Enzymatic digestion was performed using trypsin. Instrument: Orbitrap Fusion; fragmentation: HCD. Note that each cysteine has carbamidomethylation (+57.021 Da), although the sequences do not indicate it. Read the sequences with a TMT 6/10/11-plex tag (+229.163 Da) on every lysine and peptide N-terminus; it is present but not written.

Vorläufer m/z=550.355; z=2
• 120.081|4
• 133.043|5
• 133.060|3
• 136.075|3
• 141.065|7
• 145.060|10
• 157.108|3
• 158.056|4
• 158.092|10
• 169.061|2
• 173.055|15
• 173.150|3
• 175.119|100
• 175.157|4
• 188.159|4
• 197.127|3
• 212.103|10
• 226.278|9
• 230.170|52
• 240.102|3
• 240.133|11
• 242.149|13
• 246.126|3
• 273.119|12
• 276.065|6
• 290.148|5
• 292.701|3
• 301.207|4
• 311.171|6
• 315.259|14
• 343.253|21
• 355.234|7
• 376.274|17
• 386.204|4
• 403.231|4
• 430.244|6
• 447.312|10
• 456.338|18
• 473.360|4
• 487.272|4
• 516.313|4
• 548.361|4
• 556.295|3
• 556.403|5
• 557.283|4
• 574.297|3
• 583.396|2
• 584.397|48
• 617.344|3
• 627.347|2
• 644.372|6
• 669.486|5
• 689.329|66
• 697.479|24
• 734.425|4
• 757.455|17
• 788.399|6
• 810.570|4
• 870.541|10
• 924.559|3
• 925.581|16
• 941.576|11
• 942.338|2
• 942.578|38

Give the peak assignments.
y1 175.119
y2 290.148
y3 403.231
y4 516.313
y5 644.372
y6 757.455
b1 343.253
b2 456.338
b3 584.397
b4 697.479
b5 810.570
y1-H2O 157.108
y1-NH3 158.092
y2-NH3 273.119
y3-NH3 386.204
y5-NH3 627.347
a1 315.259
a3 556.403
a4 669.486
internal LQ 242.149
internal LQI 355.234
whole tag 230.170

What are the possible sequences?
LLQIIDR [99%]

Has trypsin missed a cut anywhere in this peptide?
The peptide contains none.

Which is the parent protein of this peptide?
Beta-catenin-like protein 1 (CTNNBL1, Q8WYA6), residues 59 to 65.

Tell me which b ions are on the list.
b1, b2, b3, b4 and b5.